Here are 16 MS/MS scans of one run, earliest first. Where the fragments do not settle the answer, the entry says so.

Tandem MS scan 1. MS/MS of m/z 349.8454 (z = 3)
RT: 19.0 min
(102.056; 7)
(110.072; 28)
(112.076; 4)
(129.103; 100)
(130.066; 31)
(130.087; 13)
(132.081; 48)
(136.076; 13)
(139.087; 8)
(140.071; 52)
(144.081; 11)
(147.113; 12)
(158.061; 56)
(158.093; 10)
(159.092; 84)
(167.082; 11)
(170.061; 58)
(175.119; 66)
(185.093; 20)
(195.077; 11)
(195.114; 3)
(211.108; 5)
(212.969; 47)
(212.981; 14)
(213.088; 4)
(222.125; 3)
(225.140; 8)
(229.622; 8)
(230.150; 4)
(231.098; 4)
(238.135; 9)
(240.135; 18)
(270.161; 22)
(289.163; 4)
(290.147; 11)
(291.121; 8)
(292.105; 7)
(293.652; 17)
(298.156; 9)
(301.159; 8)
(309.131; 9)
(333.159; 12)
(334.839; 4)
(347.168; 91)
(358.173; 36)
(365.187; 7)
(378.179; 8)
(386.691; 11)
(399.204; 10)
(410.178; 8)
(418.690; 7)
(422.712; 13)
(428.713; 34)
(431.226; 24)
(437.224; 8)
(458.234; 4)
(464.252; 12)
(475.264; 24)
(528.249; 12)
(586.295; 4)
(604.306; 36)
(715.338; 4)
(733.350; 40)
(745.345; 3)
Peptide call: WKEEKGDR
Reliability: almost certain, 99%
Mods: none; Mass error: -0.1 ppm; Cleavages seen: 7 of 7
Identified fragments:
immonium E	102.056
b2++	158.093
immonium W	159.092
y1	175.119
y4-NH3++	229.622
y4++	238.135
y2	290.147
y5-H2O++	293.652
b2-NH3	298.156
y3	347.168
y6-H2O++	358.173
y7-NH3++	422.712
y7++	431.226
y4-NH3	458.234
y4	475.264
y5-H2O	586.295
y5	604.306
y6-H2O	715.338
y6	733.350

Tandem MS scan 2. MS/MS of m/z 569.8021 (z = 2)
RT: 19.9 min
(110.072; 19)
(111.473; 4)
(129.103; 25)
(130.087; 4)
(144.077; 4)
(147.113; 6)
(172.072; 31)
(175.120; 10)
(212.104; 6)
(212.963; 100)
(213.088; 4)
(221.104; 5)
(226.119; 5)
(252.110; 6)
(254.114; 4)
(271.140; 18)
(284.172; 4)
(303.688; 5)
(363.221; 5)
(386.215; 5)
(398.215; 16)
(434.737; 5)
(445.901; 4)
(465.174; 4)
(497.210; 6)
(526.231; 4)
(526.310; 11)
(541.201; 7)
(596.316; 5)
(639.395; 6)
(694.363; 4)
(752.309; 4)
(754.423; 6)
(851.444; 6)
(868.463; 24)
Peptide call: NGVNDIKNHK
Reliability: almost certain, 99%
Mods: none; Mass error: +0.5 ppm; Cleavages seen: 8 of 9
Identified fragments:
immonium H	110.072
y1-H2O	129.103
y1-NH3	130.087
a2	144.077
y1	147.113
b2	172.072
internal NH	252.110
b3-NH3	254.114
b3	271.140
y2	284.172
y3	398.215
y7++	434.737
y4	526.310
y5	639.395
y6	754.423
y7-NH3	851.444
y7	868.463

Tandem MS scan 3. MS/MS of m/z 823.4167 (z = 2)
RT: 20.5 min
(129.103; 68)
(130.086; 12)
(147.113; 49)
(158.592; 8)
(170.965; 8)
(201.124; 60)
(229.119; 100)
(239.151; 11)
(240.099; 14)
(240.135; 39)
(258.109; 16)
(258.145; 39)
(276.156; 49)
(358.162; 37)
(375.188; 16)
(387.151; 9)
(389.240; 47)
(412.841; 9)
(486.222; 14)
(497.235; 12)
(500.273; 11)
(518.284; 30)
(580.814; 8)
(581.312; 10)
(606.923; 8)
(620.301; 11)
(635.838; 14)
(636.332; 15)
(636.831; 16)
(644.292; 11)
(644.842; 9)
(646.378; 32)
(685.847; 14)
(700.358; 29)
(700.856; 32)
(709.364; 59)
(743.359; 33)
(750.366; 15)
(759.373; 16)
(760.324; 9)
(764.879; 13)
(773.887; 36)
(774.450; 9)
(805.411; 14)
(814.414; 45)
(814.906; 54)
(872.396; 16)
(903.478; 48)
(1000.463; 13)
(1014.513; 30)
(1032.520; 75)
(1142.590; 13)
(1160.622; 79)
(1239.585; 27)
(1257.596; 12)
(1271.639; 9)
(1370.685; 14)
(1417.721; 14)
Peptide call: VEEQKEEQKELEK
Reliability: almost certain, 99%
Mods: none; Mass error: -1.1 ppm; Cleavages seen: 12 of 12
Identified fragments:
y1-H2O	129.103
y1-NH3	130.086
y1	147.113
a2	201.124
b2	229.119
internal EQ-H2O	240.099
internal EQ	258.109
y2-H2O	258.145
y2	276.156
b3	358.162
internal EEQ	387.151
y3	389.240
b4	486.222
y4-H2O	500.273
y4	518.284
y9++	580.814
y9++ 13C	581.312
b10-H2O++	620.301
y10-H2O++	635.838
y10-NH3++	636.332
y10-NH3++ 13C	636.831
y10++	644.842
y5	646.378
b11++	685.847
y11-H2O++	700.358
y11-NH3++	700.856
y11++	709.364
b6	743.359
b12++	750.366
y12-H2O++	764.879
y12++	773.887
precursor-H2O++	814.414
precursor-NH3++	814.906
b7	872.396
y7	903.478
b8	1000.463
y8-H2O	1014.513
y8	1032.520
y9	1160.622
b10-H2O	1239.585
b10	1257.596
b11	1370.685
y11	1417.721

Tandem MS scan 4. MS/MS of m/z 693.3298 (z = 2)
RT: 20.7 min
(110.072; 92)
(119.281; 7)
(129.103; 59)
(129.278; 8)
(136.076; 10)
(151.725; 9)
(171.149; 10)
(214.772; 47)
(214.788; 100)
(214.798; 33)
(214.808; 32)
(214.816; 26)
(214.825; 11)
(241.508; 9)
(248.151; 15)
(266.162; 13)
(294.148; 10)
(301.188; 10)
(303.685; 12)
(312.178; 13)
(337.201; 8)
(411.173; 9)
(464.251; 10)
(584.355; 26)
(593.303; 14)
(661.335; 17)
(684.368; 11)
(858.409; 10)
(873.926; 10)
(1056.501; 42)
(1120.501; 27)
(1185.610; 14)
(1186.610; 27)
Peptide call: HKATEQYYAM(+15.99)K
Reliability: highly likely, 90%
Mods: oxidation on M10; Mass error: +0.4 ppm; Cleavages seen: 4 of 10
Identified fragments:
immonium H	110.072
y1-H2O	129.103
immonium Y	136.076
b2-H2O	248.151
b2	266.162
y2	294.148
y3-CH4SO	301.188
b3	337.201
y4-CH4SO	464.251
precursor-CH4SO++	661.335
b7	858.409
y9-CH4SO	1056.501
y9	1120.501

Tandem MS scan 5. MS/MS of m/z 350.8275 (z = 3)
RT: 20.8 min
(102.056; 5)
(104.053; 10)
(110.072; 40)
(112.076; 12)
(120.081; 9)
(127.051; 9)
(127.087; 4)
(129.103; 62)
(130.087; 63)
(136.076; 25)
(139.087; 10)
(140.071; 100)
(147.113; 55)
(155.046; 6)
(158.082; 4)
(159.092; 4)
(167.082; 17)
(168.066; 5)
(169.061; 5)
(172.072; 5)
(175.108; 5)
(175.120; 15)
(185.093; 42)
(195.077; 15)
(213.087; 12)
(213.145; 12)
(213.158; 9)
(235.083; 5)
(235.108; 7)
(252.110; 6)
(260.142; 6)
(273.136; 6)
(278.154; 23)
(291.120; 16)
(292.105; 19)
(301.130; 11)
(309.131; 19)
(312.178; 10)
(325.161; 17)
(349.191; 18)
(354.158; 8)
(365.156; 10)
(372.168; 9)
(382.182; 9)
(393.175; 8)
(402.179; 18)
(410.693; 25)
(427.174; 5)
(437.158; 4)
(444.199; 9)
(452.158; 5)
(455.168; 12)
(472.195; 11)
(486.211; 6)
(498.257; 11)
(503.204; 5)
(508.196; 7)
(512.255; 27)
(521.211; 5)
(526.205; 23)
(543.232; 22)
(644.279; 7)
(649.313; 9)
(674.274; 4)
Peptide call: ETGNHYAMK
Reliability: almost certain, 99%
Mods: none; Mass error: +0.6 ppm; Cleavages seen: 7 of 8
Identified fragments:
a1	102.056
immonium M	104.053
immonium H	110.072
y1-H2O	129.103
y1-NH3	130.087
immonium Y	136.076
y1	147.113
b2-H2O	213.087
y2-H2O	260.142
y2	278.154
internal GNH	309.131
y5++	325.161
y3	349.191
internal HYA	372.168
y6++	382.182
y7-NH3++	402.179
y7++	410.693
internal GNHY	472.195
internal NHYA	486.211
internal HYAM	503.204
y4	512.255
b5-H2O	521.211
y5	649.313

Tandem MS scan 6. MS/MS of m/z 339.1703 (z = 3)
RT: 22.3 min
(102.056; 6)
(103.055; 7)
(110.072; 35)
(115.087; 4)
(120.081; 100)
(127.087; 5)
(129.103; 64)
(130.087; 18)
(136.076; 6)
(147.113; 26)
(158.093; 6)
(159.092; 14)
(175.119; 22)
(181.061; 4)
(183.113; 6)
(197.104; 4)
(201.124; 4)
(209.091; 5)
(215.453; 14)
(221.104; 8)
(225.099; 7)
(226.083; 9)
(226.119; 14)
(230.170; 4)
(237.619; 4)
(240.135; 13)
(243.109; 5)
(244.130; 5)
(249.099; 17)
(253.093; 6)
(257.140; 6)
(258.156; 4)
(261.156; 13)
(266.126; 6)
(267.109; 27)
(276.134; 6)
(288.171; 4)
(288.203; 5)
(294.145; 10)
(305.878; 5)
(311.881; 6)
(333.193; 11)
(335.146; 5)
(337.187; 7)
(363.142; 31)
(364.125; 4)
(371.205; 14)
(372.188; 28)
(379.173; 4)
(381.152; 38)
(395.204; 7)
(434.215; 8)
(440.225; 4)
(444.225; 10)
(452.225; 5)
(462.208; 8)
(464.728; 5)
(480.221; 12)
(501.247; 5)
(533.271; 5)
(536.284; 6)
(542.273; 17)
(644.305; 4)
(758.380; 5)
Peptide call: EHNVFQNK
Reliability: almost certain, 98%
Mods: none; Mass error: +0.8 ppm; Cleavages seen: 5 of 7
Identified fragments:
a1	102.056
immonium H	110.072
immonium F	120.081
y1-H2O	129.103
y1-NH3	130.087
y1	147.113
internal QN	243.109
y2-NH3	244.130
b2-H2O	249.099
y2	261.156
b2	267.109
internal FQ	276.134
b3-H2O	363.142
b3-NH3	364.125
y3-H2O	371.205
y3-NH3	372.188
b3	381.152
a4	452.225
b4-H2O	462.208
b4	480.221
y4	536.284

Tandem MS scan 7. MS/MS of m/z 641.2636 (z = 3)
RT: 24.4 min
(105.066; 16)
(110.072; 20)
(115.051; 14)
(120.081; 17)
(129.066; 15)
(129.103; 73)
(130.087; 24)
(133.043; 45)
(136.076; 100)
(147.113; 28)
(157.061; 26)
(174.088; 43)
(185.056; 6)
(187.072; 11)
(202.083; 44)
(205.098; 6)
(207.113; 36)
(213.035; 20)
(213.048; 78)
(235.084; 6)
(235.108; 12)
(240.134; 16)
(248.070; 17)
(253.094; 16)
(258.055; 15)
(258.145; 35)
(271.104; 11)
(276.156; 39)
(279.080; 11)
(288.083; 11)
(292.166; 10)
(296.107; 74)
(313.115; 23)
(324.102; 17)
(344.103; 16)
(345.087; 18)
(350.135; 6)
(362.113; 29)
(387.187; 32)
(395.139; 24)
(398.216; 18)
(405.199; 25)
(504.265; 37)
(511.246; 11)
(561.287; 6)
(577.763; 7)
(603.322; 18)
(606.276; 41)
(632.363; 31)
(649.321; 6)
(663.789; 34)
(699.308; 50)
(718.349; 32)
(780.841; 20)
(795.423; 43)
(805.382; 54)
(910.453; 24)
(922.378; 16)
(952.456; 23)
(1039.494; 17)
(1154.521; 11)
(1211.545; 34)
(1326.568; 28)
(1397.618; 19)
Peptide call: NSC(+57.02)YADGDEDYKVEEK
Reliability: almost certain, 99%
Mods: carbamidomethylation on C3; Mass error: +0.3 ppm; Cleavages seen: 14 of 15
Identified fragments:
y1-H2O	129.103
y1-NH3	130.087
immonium C(cam)	133.043
immonium Y	136.076
y1	147.113
a2	174.088
b2-NH3	185.056
internal AD	187.072
b2	202.083
internal YA-CO	207.113
internal YA	235.108
internal SC(+57.02)	248.070
y2-H2O	258.145
y2	276.156
internal DGD	288.083
internal YK	292.166
internal C(+57.02)Y-CO	296.107
internal C(+57.02)Y	324.102
b3-H2O	344.103
b3-NH3	345.087
internal YAD	350.135
b3	362.113
y3-H2O	387.187
internal C(+57.02)YA	395.139
y6++	398.216
y3	405.199
y4	504.265
y8-H2O++	511.246
y9++	577.763
y10++	606.276
y5	632.363
y11++	663.789
y12++	699.308
y13++	780.841
y6	795.423
y7	910.453
y8	1039.494
y9	1154.521
y10	1211.545
y11	1326.568
y12	1397.618

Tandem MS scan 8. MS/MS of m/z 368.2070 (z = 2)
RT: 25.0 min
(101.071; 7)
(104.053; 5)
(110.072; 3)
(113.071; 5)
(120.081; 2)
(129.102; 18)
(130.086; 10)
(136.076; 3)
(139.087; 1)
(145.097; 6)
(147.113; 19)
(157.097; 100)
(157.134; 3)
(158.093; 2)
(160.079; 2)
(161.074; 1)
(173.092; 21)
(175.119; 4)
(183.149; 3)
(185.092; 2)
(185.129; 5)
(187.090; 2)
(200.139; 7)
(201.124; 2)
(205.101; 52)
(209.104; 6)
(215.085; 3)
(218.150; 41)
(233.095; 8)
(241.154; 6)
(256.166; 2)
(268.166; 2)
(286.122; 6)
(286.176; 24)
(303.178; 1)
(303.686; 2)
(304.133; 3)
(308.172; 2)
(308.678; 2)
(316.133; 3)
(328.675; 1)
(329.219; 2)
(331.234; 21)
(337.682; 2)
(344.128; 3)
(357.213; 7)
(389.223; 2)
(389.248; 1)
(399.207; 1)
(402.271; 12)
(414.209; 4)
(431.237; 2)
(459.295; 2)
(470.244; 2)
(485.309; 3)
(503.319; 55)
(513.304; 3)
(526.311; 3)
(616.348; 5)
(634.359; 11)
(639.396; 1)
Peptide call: TMTALAK
Reliability: almost certain, 99%
Mods: none; Mass error: -0.3 ppm; Cleavages seen: 6 of 6
Identified fragments:
immonium M	104.053
y1-H2O	129.102
y1-NH3	130.086
internal TA-CO	145.097
y1	147.113
internal AL-CO	157.134
internal TA	173.092
internal AL	185.129
y2-H2O	200.139
y2-NH3	201.124
a2	205.101
b2-H2O	215.085
y2	218.150
b2	233.095
internal ALA	256.166
internal TAL-H2O	268.166
internal MTA-H2O	286.122
internal TAL	286.176
internal MTA	304.133
y6-H2O++	308.678
b3-H2O	316.133
y3	331.234
internal TALA	357.213
y4	402.271
y5-H2O	485.309
y5	503.319
y6-H2O	616.348
y6	634.359

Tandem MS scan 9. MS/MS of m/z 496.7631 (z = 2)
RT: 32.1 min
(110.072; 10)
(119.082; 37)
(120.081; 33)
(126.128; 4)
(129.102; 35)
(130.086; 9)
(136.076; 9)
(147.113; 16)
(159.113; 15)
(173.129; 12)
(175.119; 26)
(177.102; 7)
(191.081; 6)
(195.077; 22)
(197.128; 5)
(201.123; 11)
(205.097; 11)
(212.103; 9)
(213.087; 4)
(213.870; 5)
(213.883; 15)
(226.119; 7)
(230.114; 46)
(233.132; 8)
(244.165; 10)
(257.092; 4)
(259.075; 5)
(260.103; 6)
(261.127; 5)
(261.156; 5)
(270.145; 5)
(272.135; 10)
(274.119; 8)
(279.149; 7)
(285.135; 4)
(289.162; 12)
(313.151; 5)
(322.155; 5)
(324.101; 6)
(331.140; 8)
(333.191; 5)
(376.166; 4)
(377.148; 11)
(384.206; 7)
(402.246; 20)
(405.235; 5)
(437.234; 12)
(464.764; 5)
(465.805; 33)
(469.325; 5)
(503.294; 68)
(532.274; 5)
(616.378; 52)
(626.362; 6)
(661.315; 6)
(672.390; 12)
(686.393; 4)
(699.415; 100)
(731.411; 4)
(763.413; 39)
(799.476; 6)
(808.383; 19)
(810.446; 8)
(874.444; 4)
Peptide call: TQM(+15.99)ITINR
Reliability: almost certain, 99%
Mods: oxidation on M3; Mass error: -0.4 ppm; Cleavages seen: 6 of 7
Identified fragments:
y1	175.119
b2-H2O	212.103
b2-NH3	213.087
b2	230.114
y2-NH3	272.135
y2	289.162
b3-CH4SO	313.151
b3	377.148
y3	402.246
y7-H2O++	437.234
precursor-CH4SO++	464.764
y4	503.294
y5	616.378
y6-CH4SO	699.415
y6	763.413
y7-NH3	874.444

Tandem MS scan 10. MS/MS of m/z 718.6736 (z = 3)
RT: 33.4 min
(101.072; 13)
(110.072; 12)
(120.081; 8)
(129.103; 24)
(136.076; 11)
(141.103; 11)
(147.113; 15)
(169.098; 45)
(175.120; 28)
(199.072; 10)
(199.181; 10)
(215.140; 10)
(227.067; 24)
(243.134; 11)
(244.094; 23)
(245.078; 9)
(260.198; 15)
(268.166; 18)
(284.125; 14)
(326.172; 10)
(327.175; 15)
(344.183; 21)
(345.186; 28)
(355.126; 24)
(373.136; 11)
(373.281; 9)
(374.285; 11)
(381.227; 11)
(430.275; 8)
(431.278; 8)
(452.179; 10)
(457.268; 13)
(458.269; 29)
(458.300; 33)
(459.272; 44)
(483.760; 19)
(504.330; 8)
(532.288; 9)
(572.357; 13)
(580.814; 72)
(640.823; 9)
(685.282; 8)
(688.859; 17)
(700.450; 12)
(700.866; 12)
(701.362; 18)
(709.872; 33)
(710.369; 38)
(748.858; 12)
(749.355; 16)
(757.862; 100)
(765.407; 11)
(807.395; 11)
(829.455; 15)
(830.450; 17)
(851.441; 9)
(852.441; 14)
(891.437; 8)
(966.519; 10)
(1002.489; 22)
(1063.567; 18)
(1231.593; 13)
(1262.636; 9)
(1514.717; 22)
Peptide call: EDQPAVPGETQGDSYFTGKK
Reliability: highly likely, 90%
Mods: none; Mass error: +3.6 ppm; Cleavages seen: 8 of 19
Identified fragments:
immonium Q	101.072
immonium F	120.081
y1-H2O	129.103
immonium Y	136.076
y1	147.113
b2-H2O	227.067
b2	245.078
internal PAV	268.166
internal PGE	284.125
b3-H2O	355.126
b3	373.136
b4-H2O	452.179
y14-H2O++	748.858
y14-NH3++	749.355
y14++	757.862
y15++	807.395
y7	830.450
y17++	891.437
y9	1002.489
y11	1231.593
y14	1514.717

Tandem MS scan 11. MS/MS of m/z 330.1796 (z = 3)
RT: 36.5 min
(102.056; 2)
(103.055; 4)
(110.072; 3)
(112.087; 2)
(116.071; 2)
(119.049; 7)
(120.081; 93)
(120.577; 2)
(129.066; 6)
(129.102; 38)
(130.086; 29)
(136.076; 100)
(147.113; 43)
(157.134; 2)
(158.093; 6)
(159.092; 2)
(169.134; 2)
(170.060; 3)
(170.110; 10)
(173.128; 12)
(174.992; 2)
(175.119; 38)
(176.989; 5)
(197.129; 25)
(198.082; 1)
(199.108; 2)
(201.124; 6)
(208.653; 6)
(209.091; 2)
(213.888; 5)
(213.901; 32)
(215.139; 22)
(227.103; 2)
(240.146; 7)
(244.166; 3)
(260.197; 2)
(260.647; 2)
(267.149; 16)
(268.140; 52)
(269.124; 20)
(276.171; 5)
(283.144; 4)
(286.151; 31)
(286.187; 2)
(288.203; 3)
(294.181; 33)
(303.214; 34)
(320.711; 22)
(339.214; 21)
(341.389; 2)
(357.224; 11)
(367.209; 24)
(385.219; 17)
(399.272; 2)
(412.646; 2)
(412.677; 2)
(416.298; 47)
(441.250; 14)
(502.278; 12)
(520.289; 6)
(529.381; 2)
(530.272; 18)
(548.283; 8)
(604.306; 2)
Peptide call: ERVYFFK
Reliability: almost certain, 99%
Mods: none; Mass error: -0.8 ppm; Cleavages seen: 5 of 6
Identified fragments:
a1	102.056
immonium R-NH3	112.087
immonium F	120.081
y1-H2O	129.102
y1-NH3	130.086
immonium Y	136.076
y1	147.113
b2-H2O	268.140
b2-NH3	269.124
y2-H2O	276.171
b2	286.151
y2	294.181
a3	357.224
b3-H2O	367.209
b3	385.219
y3	441.250
a4	520.289
b4-H2O	530.272
b4	548.283

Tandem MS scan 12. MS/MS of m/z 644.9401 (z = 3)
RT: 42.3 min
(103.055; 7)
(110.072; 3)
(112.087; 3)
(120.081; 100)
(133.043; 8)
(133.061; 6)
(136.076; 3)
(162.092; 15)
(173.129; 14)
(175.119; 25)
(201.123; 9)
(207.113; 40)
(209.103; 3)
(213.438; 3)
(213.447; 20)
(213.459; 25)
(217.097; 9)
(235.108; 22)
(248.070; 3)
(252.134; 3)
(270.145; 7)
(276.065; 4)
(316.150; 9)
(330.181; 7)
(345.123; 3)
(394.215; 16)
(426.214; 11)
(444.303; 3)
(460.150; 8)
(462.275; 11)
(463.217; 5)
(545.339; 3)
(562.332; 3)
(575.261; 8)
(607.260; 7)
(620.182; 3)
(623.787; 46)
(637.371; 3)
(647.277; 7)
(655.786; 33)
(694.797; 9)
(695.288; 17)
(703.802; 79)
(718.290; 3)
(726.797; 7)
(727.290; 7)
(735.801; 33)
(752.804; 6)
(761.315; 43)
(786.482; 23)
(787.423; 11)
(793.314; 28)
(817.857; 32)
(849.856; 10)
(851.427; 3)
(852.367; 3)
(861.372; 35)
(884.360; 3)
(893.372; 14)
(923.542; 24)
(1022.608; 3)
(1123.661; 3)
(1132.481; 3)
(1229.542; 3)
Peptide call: FSLDC(+57.02)PSC(+57.02)DMM(+15.99)ELRR
Reliability: about even, 50%
Could also be: FSLDC(+57.02)PSC(+57.02)DM(+15.99)MELRR (about even, 50%)
Localization is not certain.
Identified fragments, assuming the first:
immonium R-NH3	112.087
immonium F	120.081
immonium C(cam)	133.043
internal SL-CO	173.129
y1	175.119
internal SL	201.123
a2	207.113
b2-H2O	217.097
b2	235.108
internal SC(+57.02)	248.070
internal DC(+57.02)	276.065
internal SLD	316.150
b3-H2O	330.181
internal C(+57.02)PS	345.123
y6-CH4SO++	394.215
y6++	426.214
y3	444.303
internal DC(+57.02)PS	460.150
b4	463.217
y9-CH4SO++	575.261
y9++	607.260
y10-CH4SO++	623.787
y10-NH3++	647.277
y10++	655.786
y11-CH4SO++	703.802
y11-H2O++	726.797
y11-NH3++	727.290
y11++	735.801
y12-CH4SO++	761.315
y6-CH4SO	787.423
y12++	793.314
y13-CH4SO++	817.857
y13++	849.856
y6	851.427
y14-CH4SO++	861.372
y14-H2O++	884.360
y14++	893.372

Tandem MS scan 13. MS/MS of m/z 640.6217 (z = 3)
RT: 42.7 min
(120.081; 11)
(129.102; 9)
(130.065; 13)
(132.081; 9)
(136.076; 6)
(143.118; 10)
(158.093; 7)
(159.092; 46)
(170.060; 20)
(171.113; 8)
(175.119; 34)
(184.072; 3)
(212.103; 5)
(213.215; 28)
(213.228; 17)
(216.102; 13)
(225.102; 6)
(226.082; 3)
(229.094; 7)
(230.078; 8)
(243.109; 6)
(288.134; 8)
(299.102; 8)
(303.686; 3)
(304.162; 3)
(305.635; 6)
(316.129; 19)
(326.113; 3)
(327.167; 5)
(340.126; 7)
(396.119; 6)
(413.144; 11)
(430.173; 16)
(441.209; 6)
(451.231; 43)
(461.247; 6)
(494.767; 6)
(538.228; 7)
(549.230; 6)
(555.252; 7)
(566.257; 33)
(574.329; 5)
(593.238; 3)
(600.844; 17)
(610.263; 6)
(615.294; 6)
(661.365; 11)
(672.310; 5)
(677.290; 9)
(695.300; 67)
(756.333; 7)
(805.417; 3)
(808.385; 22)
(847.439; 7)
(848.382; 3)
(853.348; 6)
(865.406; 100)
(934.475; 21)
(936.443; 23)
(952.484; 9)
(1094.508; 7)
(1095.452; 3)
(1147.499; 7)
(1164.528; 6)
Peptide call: WENPTQNNAGLEDFER
Reliability: almost certain, 99%
Mods: none; Mass error: -0.7 ppm; Cleavages seen: 11 of 15
Identified fragments:
immonium F	120.081
internal GL-CO	143.118
y1-NH3	158.093
immonium W	159.092
internal GL	171.113
y1	175.119
internal NP	212.103
internal NN	229.094
internal QN	243.109
a2	288.134
y2	304.162
b2	316.129
internal PTQ	327.167
b3-NH3	413.144
b3	430.173
internal NPTQ	441.209
y3	451.231
y4-NH3	549.230
internal PTQNN	555.252
y4	566.257
b5-H2O	610.263
y5-H2O	677.290
y5	695.300
b6	756.333
y6	808.385
y7-NH3	848.382
b7-NH3	853.348
y7	865.406
y8	936.443
b10-NH3	1095.452
y10-NH3	1147.499
y10	1164.528

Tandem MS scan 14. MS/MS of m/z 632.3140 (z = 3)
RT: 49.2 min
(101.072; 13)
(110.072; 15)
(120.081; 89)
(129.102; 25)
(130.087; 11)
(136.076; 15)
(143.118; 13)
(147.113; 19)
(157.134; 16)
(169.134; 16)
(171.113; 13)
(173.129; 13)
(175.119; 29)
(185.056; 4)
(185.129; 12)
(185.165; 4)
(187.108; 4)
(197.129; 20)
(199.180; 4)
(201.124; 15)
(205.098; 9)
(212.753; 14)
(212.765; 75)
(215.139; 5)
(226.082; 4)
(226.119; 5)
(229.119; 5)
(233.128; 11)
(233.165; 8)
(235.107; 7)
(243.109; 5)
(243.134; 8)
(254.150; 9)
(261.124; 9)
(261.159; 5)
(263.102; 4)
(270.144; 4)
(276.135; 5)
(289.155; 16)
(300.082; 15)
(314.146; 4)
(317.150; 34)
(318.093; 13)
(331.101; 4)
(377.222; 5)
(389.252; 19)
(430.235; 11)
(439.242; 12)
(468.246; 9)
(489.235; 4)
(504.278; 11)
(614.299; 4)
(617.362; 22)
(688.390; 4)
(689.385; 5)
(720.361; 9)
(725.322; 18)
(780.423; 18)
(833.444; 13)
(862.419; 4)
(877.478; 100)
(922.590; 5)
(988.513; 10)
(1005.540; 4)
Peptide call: VADGGGAGGTFQPYLDTLR
Reliability: highly likely, 90%
Mods: none; Mass error: -1.0 ppm; Cleavages seen: 8 of 18
Identified fragments:
immonium Q	101.072
immonium F	120.081
immonium Y	136.076
a2	143.118
b2	171.113
y1	175.119
internal TL-H2O	197.129
internal LD-CO	201.124
internal TL	215.139
internal QP	226.119
internal LD	229.119
internal PY-CO	233.128
internal GGGA	243.109
internal PY	261.124
internal FQ	276.135
y3	389.252
y7-H2O++	430.235
y7++	439.242
internal PYLD	489.235
y4	504.278
y5	617.362
b10-H2O	725.322
y6	780.423
y7	877.478
y8-NH3	988.513
y8	1005.540

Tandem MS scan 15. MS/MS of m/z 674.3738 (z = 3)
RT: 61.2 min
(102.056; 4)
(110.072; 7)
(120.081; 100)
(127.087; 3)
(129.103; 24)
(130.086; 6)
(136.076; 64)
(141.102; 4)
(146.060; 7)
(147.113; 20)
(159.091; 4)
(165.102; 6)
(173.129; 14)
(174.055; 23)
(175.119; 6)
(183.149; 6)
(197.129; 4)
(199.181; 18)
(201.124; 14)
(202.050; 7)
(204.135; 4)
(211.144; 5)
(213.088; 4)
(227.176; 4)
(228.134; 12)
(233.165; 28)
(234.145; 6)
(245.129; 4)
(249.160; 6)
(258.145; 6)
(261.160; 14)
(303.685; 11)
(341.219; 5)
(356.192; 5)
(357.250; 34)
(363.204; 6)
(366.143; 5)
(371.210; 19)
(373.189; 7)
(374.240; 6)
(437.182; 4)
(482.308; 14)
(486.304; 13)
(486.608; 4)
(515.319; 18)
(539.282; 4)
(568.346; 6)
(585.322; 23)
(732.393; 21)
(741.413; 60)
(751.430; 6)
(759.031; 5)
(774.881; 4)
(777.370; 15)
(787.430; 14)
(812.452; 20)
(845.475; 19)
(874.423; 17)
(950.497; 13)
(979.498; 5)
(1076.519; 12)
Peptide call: VQLNIIGGYIYLDNAAVGK
Reliability: highly likely, 90%
Mods: none; Mass error: +0.1 ppm; Cleavages seen: 8 of 18
Identified fragments:
y1-H2O	129.103
y1-NH3	130.086
immonium Y	136.076
y1	147.113
y2	204.135
b2	228.134
b3	341.219
y4	374.240
b5	568.346
y8	787.430
y9	950.497

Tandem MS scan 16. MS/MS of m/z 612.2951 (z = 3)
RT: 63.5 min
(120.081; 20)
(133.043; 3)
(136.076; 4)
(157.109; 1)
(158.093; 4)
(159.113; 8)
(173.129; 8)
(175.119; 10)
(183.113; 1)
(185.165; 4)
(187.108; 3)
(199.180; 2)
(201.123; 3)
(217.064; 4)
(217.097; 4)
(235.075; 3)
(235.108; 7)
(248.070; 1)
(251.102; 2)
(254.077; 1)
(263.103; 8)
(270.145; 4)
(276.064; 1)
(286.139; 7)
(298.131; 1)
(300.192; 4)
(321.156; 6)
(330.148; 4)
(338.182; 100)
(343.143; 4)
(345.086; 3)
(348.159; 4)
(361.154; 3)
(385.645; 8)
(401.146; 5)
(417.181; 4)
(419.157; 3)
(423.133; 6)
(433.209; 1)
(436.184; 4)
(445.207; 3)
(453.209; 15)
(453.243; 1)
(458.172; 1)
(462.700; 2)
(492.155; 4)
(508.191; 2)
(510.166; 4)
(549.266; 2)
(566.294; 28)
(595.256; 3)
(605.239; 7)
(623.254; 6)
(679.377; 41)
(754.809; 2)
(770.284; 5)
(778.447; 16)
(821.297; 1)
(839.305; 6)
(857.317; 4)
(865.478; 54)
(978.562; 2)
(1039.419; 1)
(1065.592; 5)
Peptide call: FDC(+57.02)SIM(+15.99)SLSVLLDYR
Reliability: almost certain, 99%
Mods: carbamidomethylation on C3 and oxidation on M6; Mass error: -0.3 ppm; Cleavages seen: 13 of 14
Identified fragments:
immonium F	120.081
immonium C(cam)	133.043
immonium Y	136.076
y1-H2O	157.109
y1-NH3	158.093
internal SV-CO	159.113
internal SI-CO	173.129
y1	175.119
internal SI-H2O	183.113
internal SV	187.108
internal SI	201.123
internal M(+15.99)S-H2O	217.064
internal M(+15.99)S	235.075
a2	235.108
internal C(+57.02)S	248.070
b2	263.103
internal DC(+57.02)	276.064
internal LSV	300.192
y2-NH3	321.156
internal SIM(+15.99)-H2O	330.148
y2	338.182
internal C(+57.02)SI-H2O	343.143
internal SIM(+15.99)	348.159
internal C(+57.02)SI	361.154
b3	423.133
y3-NH3	436.184
y3	453.209
b4-H2O	492.155
internal C(+57.02)SIM(+15.99)	508.191
b4	510.166
y4-NH3	549.266
y4	566.294
a5	595.256
b5-H2O	605.239
b5	623.254
y5	679.377
b6	770.284
y6	778.447
b7-H2O	839.305
b7	857.317
y7	865.478
y8	978.562
b9-H2O	1039.419
y9	1065.592

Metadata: Protein cleavage by trypsin. The fragmentation method was HCD.